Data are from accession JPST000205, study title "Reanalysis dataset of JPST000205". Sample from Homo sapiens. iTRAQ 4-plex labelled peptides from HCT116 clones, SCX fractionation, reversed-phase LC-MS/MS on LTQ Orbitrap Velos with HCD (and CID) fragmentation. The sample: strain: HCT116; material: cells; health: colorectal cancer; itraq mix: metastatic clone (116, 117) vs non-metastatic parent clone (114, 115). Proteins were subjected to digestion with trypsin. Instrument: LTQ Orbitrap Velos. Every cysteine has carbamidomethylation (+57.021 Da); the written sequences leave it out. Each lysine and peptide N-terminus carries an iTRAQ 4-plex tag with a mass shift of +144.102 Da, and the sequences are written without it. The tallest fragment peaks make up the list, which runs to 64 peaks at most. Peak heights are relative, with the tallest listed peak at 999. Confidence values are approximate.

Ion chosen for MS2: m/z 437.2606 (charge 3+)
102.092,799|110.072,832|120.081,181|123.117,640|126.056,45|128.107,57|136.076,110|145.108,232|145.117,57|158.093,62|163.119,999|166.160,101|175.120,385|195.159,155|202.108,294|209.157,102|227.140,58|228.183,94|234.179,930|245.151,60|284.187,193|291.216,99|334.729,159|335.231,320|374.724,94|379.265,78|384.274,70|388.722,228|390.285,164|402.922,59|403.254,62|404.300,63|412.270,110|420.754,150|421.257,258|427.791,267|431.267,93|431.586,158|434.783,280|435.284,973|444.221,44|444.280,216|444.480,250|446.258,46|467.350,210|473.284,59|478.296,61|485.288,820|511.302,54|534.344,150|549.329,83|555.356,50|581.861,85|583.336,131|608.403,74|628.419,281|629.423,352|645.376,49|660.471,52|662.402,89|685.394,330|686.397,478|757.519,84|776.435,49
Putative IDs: {"KACQIFVR": "90%"}
PTMs: only the fixed ones; Chemical formula: C53[13C]6H100N16[15N]2O13S; Bonds covered: 5 of 7; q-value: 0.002; From protein: Heterogeneous nuclear ribonucleoprotein M (HNRNPM, P52272); Species: Homo sapiens; Precursor neutral mass: 1308.760 Da; Stretches of unproven order: A2-C3, F6-V7
Ions assigned:
102.092,799 = ?|110.072,832 = ?|120.081,181 = immonium F|123.117,640 = ?|126.056,45 = ?|128.107,57 = ?|136.076,110 = ?|145.108,232 = ?|145.117,57 = ?|158.093,62 = y1-NH3|163.119,999 = ?|166.160,101 = ?|175.120,385 = y1|195.159,155 = ?|202.108,294 = ?|209.157,102 = b1²⁺|227.140,58 = ?|228.183,94 = ?|234.179,930 = ?|245.151,60 = ?|284.187,193 = ?|291.216,99 = ?|334.729,159 = ?|335.231,320 = ?|374.724,94 = ?|379.265,78 = ?|384.274,70 = ?|388.722,228 = b4²⁺|390.285,164 = ?|402.922,59 = ?|403.254,62 = ?|404.300,63 = ?|412.270,110 = ?|420.754,150 = ?|421.257,258 = y3|427.791,267 = ?|431.267,93 = ?|431.586,158 = prec-NH3³⁺|434.783,280 = ?|435.284,973 = ?|444.221,44 = ?|444.280,216 = ?|444.480,250 = ?|446.258,46 = ?|467.350,210 = ?|473.284,59 = ?|478.296,61 = ?|485.288,820 = ?|511.302,54 = ?|534.344,150 = y4|549.329,83 = ?|555.356,50 = ?|581.861,85 = ?|583.336,131 = ?|608.403,74 = ?|628.419,281 = ?|629.423,352 = ?|645.376,49 = y5-NH3|660.471,52 = ?|662.402,89 = y5|685.394,330 = ?|686.397,478 = ?|757.519,84 = ?|776.435,49 = b4